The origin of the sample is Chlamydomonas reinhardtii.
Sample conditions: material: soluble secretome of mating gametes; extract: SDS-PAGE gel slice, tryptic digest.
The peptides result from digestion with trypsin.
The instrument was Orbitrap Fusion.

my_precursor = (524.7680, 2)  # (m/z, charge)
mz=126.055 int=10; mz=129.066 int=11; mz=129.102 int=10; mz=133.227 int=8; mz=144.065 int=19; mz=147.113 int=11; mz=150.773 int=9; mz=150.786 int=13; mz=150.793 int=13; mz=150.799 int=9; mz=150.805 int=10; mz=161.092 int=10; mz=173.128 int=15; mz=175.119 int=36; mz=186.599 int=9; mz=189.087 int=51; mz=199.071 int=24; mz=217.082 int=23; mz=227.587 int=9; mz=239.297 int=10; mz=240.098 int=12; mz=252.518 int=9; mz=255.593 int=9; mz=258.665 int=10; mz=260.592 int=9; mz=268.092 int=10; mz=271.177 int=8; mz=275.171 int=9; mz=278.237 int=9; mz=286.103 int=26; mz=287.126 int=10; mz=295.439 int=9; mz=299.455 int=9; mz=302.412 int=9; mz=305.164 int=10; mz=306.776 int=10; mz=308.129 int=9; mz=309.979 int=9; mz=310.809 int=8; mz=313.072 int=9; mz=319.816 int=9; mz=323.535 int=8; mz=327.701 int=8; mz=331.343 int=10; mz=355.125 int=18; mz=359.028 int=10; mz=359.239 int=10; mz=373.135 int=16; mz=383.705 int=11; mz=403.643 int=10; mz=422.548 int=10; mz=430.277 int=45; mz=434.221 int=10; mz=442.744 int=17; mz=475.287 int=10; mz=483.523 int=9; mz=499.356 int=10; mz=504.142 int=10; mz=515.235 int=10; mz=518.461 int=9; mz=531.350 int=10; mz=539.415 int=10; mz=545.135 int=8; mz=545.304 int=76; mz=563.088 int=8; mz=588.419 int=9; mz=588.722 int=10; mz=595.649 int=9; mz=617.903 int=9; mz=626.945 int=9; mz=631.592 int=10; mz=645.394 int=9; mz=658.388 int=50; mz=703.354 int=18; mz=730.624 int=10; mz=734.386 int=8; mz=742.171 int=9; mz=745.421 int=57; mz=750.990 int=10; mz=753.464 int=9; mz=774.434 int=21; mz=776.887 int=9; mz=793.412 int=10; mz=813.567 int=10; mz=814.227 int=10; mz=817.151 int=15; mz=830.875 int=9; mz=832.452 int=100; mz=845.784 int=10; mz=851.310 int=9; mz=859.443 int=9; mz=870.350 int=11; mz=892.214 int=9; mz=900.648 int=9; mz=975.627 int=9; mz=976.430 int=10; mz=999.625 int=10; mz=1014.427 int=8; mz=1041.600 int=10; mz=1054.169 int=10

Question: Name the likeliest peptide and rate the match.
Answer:
#1 DTSSLDAAIR [0.99]

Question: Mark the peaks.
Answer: 175.12 [y1], 359.24 [y3], 430.28 [y4], 545.30 [y5], 658.39 [y6], 745.42 [y7], 832.45 [y8], 217.08 [b2], 271.18 [y2-17], 199.07 [b2-18], 286.10 [b3-18], 373.14 [b4-18], 189.09 [a2]

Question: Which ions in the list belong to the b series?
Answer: b2.